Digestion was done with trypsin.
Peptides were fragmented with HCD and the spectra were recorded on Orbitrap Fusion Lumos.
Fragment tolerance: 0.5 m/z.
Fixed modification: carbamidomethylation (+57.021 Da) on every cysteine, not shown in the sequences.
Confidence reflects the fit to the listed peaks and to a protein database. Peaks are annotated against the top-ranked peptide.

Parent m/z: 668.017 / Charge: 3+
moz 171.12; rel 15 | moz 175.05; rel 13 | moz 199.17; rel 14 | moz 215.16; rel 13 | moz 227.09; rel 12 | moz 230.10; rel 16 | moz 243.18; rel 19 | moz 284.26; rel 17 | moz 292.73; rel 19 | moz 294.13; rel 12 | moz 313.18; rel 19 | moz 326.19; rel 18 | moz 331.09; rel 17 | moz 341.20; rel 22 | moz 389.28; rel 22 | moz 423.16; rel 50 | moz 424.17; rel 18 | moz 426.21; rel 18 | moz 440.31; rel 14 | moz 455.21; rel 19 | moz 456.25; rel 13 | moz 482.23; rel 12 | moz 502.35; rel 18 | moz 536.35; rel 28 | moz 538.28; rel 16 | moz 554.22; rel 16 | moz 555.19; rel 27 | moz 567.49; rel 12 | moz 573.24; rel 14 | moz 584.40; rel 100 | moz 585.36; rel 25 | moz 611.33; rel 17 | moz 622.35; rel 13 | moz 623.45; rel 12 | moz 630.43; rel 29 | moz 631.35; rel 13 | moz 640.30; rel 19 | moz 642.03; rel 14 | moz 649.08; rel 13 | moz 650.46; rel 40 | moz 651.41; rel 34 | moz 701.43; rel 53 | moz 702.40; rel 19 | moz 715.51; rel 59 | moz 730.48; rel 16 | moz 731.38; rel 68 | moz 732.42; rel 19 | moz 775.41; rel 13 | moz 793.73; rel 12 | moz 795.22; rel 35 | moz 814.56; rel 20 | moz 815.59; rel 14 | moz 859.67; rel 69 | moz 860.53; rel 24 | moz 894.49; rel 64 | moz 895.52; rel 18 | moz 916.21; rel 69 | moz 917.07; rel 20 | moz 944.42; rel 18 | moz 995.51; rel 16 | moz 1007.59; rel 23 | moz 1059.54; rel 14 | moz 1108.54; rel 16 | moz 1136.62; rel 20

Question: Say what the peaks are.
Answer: 175.05 -> y1+, 230.10 -> b2+, 292.73 -> y5++, 331.09 -> b3+, 426.21 -> b4-H2O+, 555.19 -> b5-H2O+ or b10++, 573.24 -> b5+, 584.40 -> y5+, 585.36 -> y5+ iso1, 715.51 -> y12++, 731.38 -> y6+, 732.42 -> y6+ iso1, 894.49 -> y7+, 895.52 -> y7+ iso1, 995.51 -> b9+, 1007.59 -> y8+, 1108.54 -> b10+, 1136.62 -> y9+

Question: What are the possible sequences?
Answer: DNTLEPPVELYFPAQLR
Confidence: 99%

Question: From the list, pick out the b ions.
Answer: b2, b3, b5, b9 and b10.

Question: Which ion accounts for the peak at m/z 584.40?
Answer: The signal at m/z 584.40 corresponds to y5+, namely the last 5 residues (PAQLR), charge 1+.

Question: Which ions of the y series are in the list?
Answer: y1, y5, y6, y7, y8, y9 and y12.